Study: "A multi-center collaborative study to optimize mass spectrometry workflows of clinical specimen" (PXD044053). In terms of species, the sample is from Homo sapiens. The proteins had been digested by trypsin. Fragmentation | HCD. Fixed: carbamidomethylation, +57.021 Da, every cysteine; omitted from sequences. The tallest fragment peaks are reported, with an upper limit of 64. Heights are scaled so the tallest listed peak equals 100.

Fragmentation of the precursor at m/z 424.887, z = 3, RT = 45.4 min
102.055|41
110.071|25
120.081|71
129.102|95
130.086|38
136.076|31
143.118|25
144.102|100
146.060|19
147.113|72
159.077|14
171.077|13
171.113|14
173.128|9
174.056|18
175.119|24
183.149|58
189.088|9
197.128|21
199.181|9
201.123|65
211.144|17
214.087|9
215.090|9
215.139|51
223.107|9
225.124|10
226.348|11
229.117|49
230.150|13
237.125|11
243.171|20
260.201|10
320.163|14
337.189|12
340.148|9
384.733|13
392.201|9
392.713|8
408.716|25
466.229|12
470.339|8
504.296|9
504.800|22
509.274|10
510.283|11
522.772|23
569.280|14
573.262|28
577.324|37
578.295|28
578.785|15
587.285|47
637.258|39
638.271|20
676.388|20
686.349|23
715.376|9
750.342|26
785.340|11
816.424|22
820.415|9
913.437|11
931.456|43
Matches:
#1 VEIDTKSYW[Trp->Kynurenin]K [0.45]
#2 VELDTKSYW[Trp->Kynurenin]K [0.45]
Fragment ions under the best match: 102.06: immonium E, 129.10: y1-H2O, 130.09: y1-NH3, 136.08: immonium Y, 147.11: y1, 201.12: a2, 229.12: b2, 320.16: y2-NH3, 337.19: y2, 408.72: y6 2+, 466.23: y7 2+, 522.77: y8 2+, 578.79: y9-NH3 2+, 587.29: y4, 715.38: y5, 816.42: y6, 913.44: y7-H2O, 931.46: y7